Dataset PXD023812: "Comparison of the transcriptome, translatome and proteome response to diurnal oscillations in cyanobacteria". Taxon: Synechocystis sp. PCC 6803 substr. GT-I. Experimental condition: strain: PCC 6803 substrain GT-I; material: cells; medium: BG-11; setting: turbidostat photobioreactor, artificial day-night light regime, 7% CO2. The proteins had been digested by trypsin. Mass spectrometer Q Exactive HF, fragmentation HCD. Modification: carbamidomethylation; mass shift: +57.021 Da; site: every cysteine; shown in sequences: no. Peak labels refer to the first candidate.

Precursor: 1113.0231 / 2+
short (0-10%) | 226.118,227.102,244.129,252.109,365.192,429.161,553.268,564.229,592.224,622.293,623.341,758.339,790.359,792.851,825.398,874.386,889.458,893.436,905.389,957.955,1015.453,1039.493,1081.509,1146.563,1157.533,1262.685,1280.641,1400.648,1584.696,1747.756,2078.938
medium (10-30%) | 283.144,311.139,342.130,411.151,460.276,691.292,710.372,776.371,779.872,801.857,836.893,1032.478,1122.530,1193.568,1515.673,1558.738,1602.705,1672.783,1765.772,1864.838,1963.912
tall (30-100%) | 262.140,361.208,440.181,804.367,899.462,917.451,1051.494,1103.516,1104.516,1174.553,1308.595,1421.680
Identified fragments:
- 262.140: y2 +DK
- 361.208: y3 +V
- 460.276: y4 +V
- 623.341: y5 +Y
- 710.372: y6 +S
- 825.398: y7 +D
- 1051.494: y9 +PE
- 1122.530: y10 +A
- 1193.568: y11 +A
- 1308.595: y12 +D
- 1421.680: y13 +L
- 1558.738: y14 +H
- 779.872: y14^2
- 1672.783: y15 +N
- 836.893: y15^2
- 893.436: y16^2 +I
- 957.955: y17^2 +E
- 1039.493: y18^2 +Y
- 311.139: b2 +FY
- 440.181: b3 +E
- 553.268: b4 +I
- 804.367: b6 +NH
- 917.451: b7 +L
- 1032.478: b8 +D
- 1103.516: b9 +A
- 1174.553: b10 +A
- 1400.648: b12 +PE
- 1515.673: b13 +D
- 758.339: b13^2
- 1602.705: b14 +S
- 801.857: b14^2
- 1765.772: b15 +Y
- 1864.838: b16 +V
- 1963.912: b17 +V
- 2078.938: b18 +D
- 244.129: y2-18
- 1015.453: b8-17
- 1157.533: b10-17
- 1584.696: b14-18
- 792.851: b14-18^2
- 1747.756: b15-18
- 874.386: b15-18^2
- 283.144: a2
- 776.371: a6
- 889.458: a7
- 1146.563: a10
- 1104.516: precursor-17^2
- 227.102: int. PE
- 252.109: int. NH
- 342.130: int. PED
- 365.192: int. INH
- 429.161: int. PEDS
- 592.224: int. PEDSY
- 691.292: int. PEDSYV
Rank 1: FYEINHLDAAPEDSYVVDK
Probability correct: 0.99
Alternatives: none close
Monoisotopic mass: 2224.0324 Da | Share of listed intensity explained: 91% | Bonds covered: 17 of 18 | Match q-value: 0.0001 | Protein match: Large ribosomal subunit protein bL21 (rplU, P74266) | Measured neutral mass: 2224.032 Da | Residues whose order the peaks leave open: P11-E12